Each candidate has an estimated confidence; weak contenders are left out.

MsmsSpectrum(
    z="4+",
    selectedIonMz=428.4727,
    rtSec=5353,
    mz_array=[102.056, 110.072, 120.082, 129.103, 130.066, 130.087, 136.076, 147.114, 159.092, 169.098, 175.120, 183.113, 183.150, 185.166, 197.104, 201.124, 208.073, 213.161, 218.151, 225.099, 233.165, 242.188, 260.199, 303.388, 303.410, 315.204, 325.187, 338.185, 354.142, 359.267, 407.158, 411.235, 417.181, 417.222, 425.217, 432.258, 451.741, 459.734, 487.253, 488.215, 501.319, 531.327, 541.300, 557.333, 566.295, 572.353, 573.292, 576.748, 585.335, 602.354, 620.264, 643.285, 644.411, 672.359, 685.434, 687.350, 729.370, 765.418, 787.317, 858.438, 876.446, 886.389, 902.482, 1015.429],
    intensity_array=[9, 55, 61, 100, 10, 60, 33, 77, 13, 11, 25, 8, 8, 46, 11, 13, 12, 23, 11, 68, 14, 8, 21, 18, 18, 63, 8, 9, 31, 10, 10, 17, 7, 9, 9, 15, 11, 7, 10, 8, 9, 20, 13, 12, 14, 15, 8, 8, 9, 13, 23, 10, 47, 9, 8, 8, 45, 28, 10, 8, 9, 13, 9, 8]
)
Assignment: LSHEVGWHYQDVIK
Assignment confidence: very high
PTMs: none; Precursor error: +5.3 ppm; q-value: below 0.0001; Order not fixed by the main ion series: L1-S2, E4-V5, G6-W7, Q10-D11
Assignments: 129.10 (y1-H2O), 147.11 (y1), 130.09 (y1-NH3), 110.07 (H immonium), 136.08 (Y immonium), 354.14 (int. SHE), 765.42 (y6), 260.20 (y2), 566.30 (b5), 201.12 (b2), 602.35 (y5), 159.09 (W immonium), 451.74 (y7^2), 359.27 (y3), 407.16 (int. YQD), 102.06 (E immonium), 338.19 (b3), 902.48 (y7), 183.11 (b2-H2O), 687.35 (y11^2), 573.29 (y9^2)
Likely also present: LKAPFGDELPAK/3 at m/z 429.24, with 218.15 (y2), 242.19 (b2), 315.20 (y3), 557.33 (y5), 672.36 (y6), 858.44 (b8), 876.45 (y8)

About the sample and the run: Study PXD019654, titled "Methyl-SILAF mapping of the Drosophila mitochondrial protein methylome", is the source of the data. Sample source (organism): Drosophila melanogaster. The proteins underwent trypsin digestion. Fragmentation = HCD.